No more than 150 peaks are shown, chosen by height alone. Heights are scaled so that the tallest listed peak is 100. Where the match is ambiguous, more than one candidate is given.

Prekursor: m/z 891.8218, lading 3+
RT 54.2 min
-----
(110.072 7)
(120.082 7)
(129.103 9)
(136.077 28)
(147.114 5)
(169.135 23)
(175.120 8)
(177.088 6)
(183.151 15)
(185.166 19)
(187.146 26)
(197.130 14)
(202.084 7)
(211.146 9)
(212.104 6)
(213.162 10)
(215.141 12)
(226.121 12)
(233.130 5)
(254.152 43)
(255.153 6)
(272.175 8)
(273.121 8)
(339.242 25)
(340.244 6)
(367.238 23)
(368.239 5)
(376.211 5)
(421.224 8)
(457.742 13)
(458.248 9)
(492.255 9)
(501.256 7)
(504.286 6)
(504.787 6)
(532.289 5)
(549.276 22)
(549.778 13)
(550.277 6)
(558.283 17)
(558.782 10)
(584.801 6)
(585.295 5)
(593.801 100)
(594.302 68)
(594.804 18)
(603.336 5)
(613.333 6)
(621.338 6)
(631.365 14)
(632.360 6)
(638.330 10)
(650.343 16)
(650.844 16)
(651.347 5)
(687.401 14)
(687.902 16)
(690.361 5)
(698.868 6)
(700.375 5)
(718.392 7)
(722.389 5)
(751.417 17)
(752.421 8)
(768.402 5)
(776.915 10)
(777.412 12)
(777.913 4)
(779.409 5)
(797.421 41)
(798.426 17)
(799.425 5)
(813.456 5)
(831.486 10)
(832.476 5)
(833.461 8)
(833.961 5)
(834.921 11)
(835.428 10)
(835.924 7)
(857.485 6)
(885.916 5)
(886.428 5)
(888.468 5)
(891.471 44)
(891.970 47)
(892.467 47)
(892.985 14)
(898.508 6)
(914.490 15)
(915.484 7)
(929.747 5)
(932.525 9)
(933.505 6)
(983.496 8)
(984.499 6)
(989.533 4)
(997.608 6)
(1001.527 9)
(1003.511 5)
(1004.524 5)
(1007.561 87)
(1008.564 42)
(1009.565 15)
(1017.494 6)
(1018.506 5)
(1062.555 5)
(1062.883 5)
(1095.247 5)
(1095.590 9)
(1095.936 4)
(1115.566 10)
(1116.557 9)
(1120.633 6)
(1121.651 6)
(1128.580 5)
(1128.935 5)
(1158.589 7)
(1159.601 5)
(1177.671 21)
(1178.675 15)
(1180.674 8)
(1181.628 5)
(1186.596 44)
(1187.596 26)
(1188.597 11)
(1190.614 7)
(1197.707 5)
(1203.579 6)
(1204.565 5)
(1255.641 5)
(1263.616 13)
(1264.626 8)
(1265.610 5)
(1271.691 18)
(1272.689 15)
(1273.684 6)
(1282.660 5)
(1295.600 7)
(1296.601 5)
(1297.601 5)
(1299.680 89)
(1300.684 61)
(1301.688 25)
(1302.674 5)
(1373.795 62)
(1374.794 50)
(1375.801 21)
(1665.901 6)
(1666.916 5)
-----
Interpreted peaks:
* 177.088 = y2
* 613.333 = y6
* 700.375 = y7
* 797.421 = y8
* 1007.561 = y10
* 504.286 = y10(2+)
* 1120.633 = y11
* 1177.671 = y12
* 1373.795 = y14
* 687.401 = y14(2+)
* 638.330 = b6
* 751.417 = b7
* 376.211 = b7(2+)
* 914.490 = b8
* 457.742 = b8(2+)
* 1001.527 = b9
* 501.256 = b9(2+)
* 1115.566 = b10
* 558.283 = b10(2+)
* 1186.596 = b11
* 593.801 = b11(2+)
* 1299.680 = b12
* 650.343 = b12(2+)
* 698.868 = b13(2+)
* 776.915 = b15(2+)
* 1665.901 = b16
* 833.461 = b16(2+)
* 779.409 = y8-18
* 989.533 = y10-18
* 421.224 = b4-17
* 492.255 = b5-17
* 983.496 = b9-18
* 549.276 = b10-18(2+)
* 584.801 = b11-18(2+)
* 585.295 = b11-17(2+)
* 1282.660 = b12-17
* 690.361 = b13-17(2+)
* 768.402 = b15-17(2+)
* 1271.691 = a12
* 169.135 = internal PV-28
* 183.151 = internal LP-28
* 187.146 = internal LT-28
* 197.130 = internal PV
* 202.084 = internal SN
* 211.146 = internal LP
* 215.141 = internal LT
* 254.152 = internal PVG
* 273.121 = internal SNA
* 367.238 = internal LPVG
* 532.289 = internal PLPSH
* 621.338 = internal PSHVSL
* 631.365 = internal PLPSHV
* 110.072 = immonium H
* 136.077 = immonium Y
* 255.153 = internal PVG iso1
* 368.239 = internal LPVG iso1
* 458.248 = b8(2+) iso1
* 504.787 = y10(2+) iso1
* 549.778 = b10-18(2+) iso1
* 550.277 = b10-18(2+) iso2
* 558.782 = b10(2+) iso1
* 594.302 = b11(2+) iso1
* 594.804 = b11(2+) iso2
* 650.844 = b12(2+) iso1
* 651.347 = b12(2+) iso2
* 687.902 = y14(2+) iso1
* 752.421 = b7 iso1
* 777.412 = b15(2+) iso1
* 777.913 = b15(2+) iso2
* 798.426 = y8 iso1
* 799.425 = y8 iso2
* 833.961 = b16(2+) iso1
* 984.499 = b9-18 iso1
* 1008.564 = y10 iso1
* 1009.565 = y10 iso2
* 1178.675 = y12 iso1
* 1187.596 = b11 iso1
* 1188.597 = b11 iso2
* 1272.689 = a12 iso1
* 1273.684 = a12 iso2
* 1300.684 = b12 iso1
* 1301.688 = b12 iso2
* 1374.794 = y14 iso1
* 1375.801 = y14 iso2
* 1666.916 = b16 iso1
Proposed peptides:
- RPPSAELYSNALPVGLPLPSHVSLTG selected as M+1	90%
Modifications: none | Elemental formula: C121H194N32O36 | Monoisotopic mass: 2671.4334 Da | Bonds covered: 15 of 25 | Protein: Platelet-derived growth factor receptor beta (PDGFRB, P09619) | Protein's organism: Homo sapiens | Precursor neutral mass: 2672.444 Da (M+1 peak) | Order not shown by the fragments: R1-E6, P17-L18, H21-L24, T25-G26

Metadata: The biological material was derived from Homo sapiens. Note that fragmentation was by HCD.